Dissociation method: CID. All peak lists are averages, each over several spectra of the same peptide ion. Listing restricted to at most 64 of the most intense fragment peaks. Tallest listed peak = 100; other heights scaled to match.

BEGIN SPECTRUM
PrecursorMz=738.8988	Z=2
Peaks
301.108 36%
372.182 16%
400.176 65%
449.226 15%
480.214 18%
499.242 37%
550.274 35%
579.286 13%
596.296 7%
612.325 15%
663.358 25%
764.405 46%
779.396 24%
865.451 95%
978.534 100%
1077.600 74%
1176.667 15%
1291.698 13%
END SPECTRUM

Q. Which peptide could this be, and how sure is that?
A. NADVVLTTLTGASSK
Probability correct: 99%
Close rivals: none found

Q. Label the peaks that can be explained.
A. 449.226 [y5], 550.274 [y6], 663.358 [y7], 764.405 [y8], 865.451 [y9], 978.534 [y10], 1077.600 [y11], 1176.667 [y12], 1291.698 [y13], 301.108 [b3], 400.176 [b4], 499.242 [b5], 612.325 [b6], 372.182 [a4]

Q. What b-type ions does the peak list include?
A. b3, b4, b5 and b6.

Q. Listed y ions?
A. y5, y6, y7, y8, y9, y10, y11, y12 and y13.